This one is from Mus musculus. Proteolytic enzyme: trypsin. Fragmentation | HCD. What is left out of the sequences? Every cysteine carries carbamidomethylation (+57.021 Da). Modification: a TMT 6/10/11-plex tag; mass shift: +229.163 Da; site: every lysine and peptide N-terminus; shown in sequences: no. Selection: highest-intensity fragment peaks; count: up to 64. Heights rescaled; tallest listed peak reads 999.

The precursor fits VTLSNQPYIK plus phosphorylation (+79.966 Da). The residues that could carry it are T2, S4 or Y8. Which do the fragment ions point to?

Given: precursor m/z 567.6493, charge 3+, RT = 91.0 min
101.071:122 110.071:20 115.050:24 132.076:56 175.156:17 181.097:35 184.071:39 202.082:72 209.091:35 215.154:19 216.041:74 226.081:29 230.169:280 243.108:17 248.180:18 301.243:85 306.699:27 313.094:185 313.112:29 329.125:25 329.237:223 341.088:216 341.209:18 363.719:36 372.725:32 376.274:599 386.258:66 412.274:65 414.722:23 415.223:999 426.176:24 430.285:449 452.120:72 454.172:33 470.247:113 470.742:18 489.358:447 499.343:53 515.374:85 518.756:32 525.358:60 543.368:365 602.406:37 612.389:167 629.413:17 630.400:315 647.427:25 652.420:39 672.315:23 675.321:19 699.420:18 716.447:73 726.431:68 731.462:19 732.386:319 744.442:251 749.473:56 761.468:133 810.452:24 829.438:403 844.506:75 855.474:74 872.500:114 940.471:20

When tested against y4²⁺ at 415.223, y3 at 732.386 and y4 at 829.438, the placement at Y8 holds and the placement at S4 does not. Localization to Y8 is in line with y4²⁺ at 415.223, b2 at 430.285 and y4 at 829.438; localization to T2 is not. Position of the modification: Y8. Written out: VTLSNQPY[Phospho]IK.

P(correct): 99%
Ions assigned: [(101.071, "immonium Q"), (184.071, "internal SN-H2O"), (202.082, "internal SN"), (216.041, "immonium Y(ph)"), (230.169, "intact tag"), (243.108, "internal NQ"), (301.243, "a1"), (313.094, "internal PY[Phospho]-CO"), (329.237, "b1"), (341.088, "internal PY[Phospho]"), (376.274, "y1"), (412.274, "b2-H2O"), (415.223, "y4²⁺"), (430.285, "b2"), (454.172, "internal PY[Phospho]I"), (470.742, "y5-NH3²⁺"), (489.358, "y2"), (515.374, "a3"), (525.358, "b3-H2O"), (543.368, "b3"), (602.406, "a4"), (612.389, "b4-H2O"), (630.400, "b4"), (716.447, "a5"), (726.431, "b5-H2O"), (732.386, "y3"), (744.442, "b5"), (829.438, "y4"), (844.506, "a6"), (855.474, "b6-NH3"), (872.500, "b6"), (940.471, "y5-NH3")]